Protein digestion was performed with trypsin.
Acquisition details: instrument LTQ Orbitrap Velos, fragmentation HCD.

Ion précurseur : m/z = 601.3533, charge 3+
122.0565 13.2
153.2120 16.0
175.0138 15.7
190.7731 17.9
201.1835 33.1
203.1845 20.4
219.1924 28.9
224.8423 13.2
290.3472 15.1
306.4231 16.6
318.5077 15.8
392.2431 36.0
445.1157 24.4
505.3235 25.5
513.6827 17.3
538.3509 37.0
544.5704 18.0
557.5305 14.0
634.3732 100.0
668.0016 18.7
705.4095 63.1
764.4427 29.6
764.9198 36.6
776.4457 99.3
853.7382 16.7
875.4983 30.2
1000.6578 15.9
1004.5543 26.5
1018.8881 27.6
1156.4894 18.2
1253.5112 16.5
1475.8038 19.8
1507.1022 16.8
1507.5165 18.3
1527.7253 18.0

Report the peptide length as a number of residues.
It has 11 residues.

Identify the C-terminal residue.
Lysine, written K.

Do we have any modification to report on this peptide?
Reportable modification: yes; an iTRAQ 8-plex tag on the N-terminus and an iTRAQ 8-plex tag on K11.

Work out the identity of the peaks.
538.3509,y2+ +SK[iTRAQ8plex]
392.2431,b1+ +[iTRAQ8plex]-S
505.3235,b2+ +I
634.3732,b3+ +E
705.4095,b4+ +A
776.4457,b5+ +A
875.4983,b6+ +V
1004.5543,b7+ +E

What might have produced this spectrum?
[iTRAQ8plex]-SIEAAVEFISK[iTRAQ8plex], probability 99%

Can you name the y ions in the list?
y2.

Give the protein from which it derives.
non-specific serine/threonine protein kinase (Lats1, F1M2K4, Rattus norvegicus), residues 130 to 140.

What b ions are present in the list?
b1, b2, b3, b4, b5, b6 and b7.

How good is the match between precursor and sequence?
The expected m/z is 601.3555, making the error -3.7 ppm.